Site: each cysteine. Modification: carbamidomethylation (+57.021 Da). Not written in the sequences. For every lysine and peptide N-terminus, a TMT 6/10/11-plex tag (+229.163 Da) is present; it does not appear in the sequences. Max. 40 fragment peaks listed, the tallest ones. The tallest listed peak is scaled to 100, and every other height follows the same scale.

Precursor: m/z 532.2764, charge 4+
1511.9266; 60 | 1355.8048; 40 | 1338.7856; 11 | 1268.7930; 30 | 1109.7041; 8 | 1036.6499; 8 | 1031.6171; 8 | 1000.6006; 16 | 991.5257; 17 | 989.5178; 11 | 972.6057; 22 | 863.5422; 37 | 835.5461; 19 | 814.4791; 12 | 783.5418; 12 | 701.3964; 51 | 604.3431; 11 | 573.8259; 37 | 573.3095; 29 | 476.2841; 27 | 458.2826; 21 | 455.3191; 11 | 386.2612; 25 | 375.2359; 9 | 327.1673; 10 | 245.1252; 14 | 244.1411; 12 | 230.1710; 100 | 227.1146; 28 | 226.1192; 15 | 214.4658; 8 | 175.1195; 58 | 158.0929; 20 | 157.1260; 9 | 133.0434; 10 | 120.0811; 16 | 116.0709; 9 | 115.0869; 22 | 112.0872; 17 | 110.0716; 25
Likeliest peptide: KFEHCNFNDVTTR
Match confidence: moderate
Competing matches: none
Measured neutral mass: 2125.076 Da
Peaks accounted for: 110.0716 immonium H, 112.0872 immonium R-NH3, 120.0811 immonium F, 133.0434 immonium C(cam), 158.0929 y1-NH3, 175.1195 y1, 230.1710 intact tag, 476.2841 y4, 573.3095 y5-H2O, 835.5461 a3, 863.5422 b3, 972.6057 a4, 1000.6006 b4

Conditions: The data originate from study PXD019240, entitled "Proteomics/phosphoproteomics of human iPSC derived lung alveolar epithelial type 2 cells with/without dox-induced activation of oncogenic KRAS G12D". The sample was sourced from Homo sapiens. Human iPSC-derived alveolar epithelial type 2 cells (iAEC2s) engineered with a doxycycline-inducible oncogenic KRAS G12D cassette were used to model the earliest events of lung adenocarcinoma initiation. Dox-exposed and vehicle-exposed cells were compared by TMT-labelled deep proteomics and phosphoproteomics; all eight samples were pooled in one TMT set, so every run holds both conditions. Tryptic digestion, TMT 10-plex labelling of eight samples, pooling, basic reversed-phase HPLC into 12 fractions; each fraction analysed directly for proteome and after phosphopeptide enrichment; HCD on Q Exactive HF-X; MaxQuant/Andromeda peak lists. Conditions of this sample: strain: iPSC line with NKX2-1 GFP and SFTPC tdTomato reporters; material: iPSC-derived alveolar epithelial type 2 cells; genotype: doxycycline-inducible KRAS G12D in AAVS1; extract: whole proteome; tmt mix: doxycycline vs vehicle. The enzyme used for digestion was trypsin. The peptides were measured on Q Exactive HF-X. Fragment peaks have been charge-reduced to 1+ wherever their charge could be determined.